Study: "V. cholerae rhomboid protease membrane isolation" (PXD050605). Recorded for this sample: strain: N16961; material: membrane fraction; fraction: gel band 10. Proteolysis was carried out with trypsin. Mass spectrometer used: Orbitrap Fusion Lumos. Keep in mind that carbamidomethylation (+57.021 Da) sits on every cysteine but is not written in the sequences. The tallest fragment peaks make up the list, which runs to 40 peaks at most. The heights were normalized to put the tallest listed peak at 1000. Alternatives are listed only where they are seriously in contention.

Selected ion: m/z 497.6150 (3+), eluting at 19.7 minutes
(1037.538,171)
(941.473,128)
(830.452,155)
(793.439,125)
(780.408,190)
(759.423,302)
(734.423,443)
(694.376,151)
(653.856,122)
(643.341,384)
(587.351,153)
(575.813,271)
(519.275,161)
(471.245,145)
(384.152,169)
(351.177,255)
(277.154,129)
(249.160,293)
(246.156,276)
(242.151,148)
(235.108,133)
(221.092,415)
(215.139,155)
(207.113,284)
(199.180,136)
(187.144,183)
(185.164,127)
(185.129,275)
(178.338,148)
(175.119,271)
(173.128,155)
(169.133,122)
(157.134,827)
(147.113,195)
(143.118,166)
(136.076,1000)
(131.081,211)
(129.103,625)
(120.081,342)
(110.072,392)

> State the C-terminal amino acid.
R, that is, arginine.

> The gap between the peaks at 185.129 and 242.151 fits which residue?
Difference 57.022, in line with glycine (G) (residue mass 57.021).

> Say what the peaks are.
y1: 175.12
y5: 643.34
y6: 780.41
y9: 1037.54
y9++: 519.28
y10++: 575.81
y12++: 653.86
b2: 185.13
b3: 242.15
a2: 157.13
immonium H: 110.07

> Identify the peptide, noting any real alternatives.
AIGVIGTVHPELER
How sure: 99%
Lower-ranked matches: none in contention

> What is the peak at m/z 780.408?
You are looking at y6 at m/z 780.408, which corresponds to the last 6 residues (HPELER), charge 1+.

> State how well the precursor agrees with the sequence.
The calculated m/z comes out at 497.6157, for an error of -1.4 ppm.